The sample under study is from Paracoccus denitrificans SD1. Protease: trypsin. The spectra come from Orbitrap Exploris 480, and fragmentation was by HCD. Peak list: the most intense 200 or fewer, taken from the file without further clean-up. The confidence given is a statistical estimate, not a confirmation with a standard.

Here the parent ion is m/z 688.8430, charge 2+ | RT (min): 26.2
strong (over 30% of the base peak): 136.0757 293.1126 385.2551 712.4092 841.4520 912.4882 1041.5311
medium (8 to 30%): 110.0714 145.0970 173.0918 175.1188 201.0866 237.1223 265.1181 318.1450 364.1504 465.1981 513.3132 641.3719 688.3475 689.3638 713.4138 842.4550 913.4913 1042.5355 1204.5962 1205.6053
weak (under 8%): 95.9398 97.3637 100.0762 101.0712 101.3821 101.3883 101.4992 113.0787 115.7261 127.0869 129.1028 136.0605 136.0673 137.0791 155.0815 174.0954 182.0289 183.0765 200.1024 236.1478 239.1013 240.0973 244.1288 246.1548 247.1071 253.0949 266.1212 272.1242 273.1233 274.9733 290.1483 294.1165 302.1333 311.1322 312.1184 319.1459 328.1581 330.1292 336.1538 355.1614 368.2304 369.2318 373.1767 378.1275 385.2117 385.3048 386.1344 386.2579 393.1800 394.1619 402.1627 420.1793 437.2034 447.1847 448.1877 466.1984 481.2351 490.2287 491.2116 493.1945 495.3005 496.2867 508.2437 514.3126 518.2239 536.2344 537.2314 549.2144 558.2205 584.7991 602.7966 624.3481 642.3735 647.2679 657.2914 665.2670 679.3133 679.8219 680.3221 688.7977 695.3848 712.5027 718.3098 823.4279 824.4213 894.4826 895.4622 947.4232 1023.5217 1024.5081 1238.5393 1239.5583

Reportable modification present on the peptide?
No, none.

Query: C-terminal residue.
R (arginine).

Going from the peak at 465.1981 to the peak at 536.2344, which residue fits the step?
Gap: 71.0363 | Match: alanine (A) | Residue mass: 71.0371

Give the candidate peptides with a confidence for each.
{"ATYEAEAQQPLR": 0.99}

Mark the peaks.
175.1188 (y1); 385.2551 (y3); 513.3132 (y4); 641.3719 (y5); 712.4092 (y6); 841.4520 (y7); 912.4882 (y8); 1041.5311 (y9); 1204.5962 (y10); 602.7966 (y10(2+)); 173.0918 (b2); 336.1538 (b3); 465.1981 (b4); 536.2344 (b5); 368.2304 (y3-NH3); 495.3005 (y4-H2O); 496.2867 (y4-NH3); 624.3481 (y5-NH3); 695.3848 (y6-NH3); 824.4213 (y7-NH3); 894.4826 (y8-H2O); 895.4622 (y8-NH3); 1023.5217 (y9-H2O); 1024.5081 (y9-NH3); 155.0815 (b2-H2O); 318.1450 (b3-H2O); 447.1847 (b4-H2O); 518.2239 (b5-H2O); 647.2679 (b6-H2O); 718.3098 (b7-H2O); 145.0970 (a2); 437.2034 (a4); 183.0765 (int. EA-H2O); 200.1024 (int. AQ); 201.0866 (int. EA); 237.1223 (int. TY-CO); 247.1071 (int. TY-H2O); 265.1181 (int. TY); 272.1242 (int. AEA); 293.1126 (int. YE); 312.1184 (int. EAE-H2O); 328.1581 (int. AQQ); 330.1292 (int. EAE); 364.1504 (int. YEA); 394.1619 (int. TYE); 493.1945 (int. YEAE); 101.0712 (Imm-Q); 136.0757 (Imm-Y); 137.0791 (Imm-Y iso1); 174.0954 (b2 iso1); 266.1212 (int. TY iso1); 294.1165 (int. YE iso1); 319.1459 (b3-H2O iso1); 369.2318 (y3-NH3 iso1); 386.2579 (y3 iso1); 448.1877 (b4-H2O iso1); 466.1984 (b4 iso1); 514.3126 (y4 iso1); 642.3735 (y5 iso1); 713.4138 (y6 iso1); 842.4550 (y7 iso1); 913.4913 (y8 iso1); 1042.5355 (y9 iso1); 1205.6053 (y10 iso1)

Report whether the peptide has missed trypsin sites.
It has none.

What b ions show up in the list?
b2, b3, b4 and b5.

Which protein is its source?
Penicillin-binding protein 1A (Pden_1816, A1B319), residues 244 to 255.